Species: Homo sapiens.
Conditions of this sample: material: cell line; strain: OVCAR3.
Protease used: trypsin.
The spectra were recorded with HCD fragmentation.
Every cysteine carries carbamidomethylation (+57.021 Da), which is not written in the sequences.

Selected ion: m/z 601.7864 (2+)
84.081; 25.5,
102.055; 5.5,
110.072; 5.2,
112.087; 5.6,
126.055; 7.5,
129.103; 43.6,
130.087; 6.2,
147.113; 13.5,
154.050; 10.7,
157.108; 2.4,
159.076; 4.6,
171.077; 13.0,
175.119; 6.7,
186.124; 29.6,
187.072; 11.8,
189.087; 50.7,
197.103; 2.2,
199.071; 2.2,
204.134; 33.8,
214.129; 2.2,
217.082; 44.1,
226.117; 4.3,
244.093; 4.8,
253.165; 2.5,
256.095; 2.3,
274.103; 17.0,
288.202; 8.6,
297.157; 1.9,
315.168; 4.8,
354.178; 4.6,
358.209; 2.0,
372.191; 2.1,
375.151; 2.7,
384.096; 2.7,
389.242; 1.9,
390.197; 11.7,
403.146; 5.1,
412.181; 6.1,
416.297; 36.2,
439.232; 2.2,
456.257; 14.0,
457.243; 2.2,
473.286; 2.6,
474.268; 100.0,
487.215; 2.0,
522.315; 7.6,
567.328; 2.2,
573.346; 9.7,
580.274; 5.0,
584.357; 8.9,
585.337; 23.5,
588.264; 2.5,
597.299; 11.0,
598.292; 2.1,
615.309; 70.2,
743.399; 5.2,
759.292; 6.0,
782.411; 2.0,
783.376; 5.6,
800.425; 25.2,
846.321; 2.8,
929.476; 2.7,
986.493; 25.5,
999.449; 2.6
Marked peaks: 147.113 y1 +K, 204.134 y2 +G, 390.197 y4 +GE, 615.309 y6 +PQ, 743.399 y7 +K, 800.425 y8 +G, 929.476 y9 +E, 986.493 y10 +G, 217.082 b2 +SE, 274.103 b3 +G, 403.146 b4 +E, 588.264 b6 +GK, 999.449 b10, 129.103 y1-H2O, 130.087 y1-NH3, 186.124 y2-H2O, 315.168 y3-H2O, 372.191 y4-H2O, 597.299 y6-H2O, 782.411 y8-H2O, 199.071 b2-H2O, 256.095 b3-H2O, 189.087 a2, 375.151 a4, 159.076 int. EG-CO, 187.072 int. EG, 226.117 int. PQ, 244.093 int. GEG, 412.181 int. PQGE, 84.081 immonium K-NH3, 102.055 immonium E
Peptide call: SEGEGKPQGEGK
Confidence: near certain, 99%
Precursor error: +0.6 ppm | Bonds covered: 8 of 11 | Measured neutral mass: 1201.558 Da | Stretches of unproven order: S1-E2, P7-Q8, G9-E10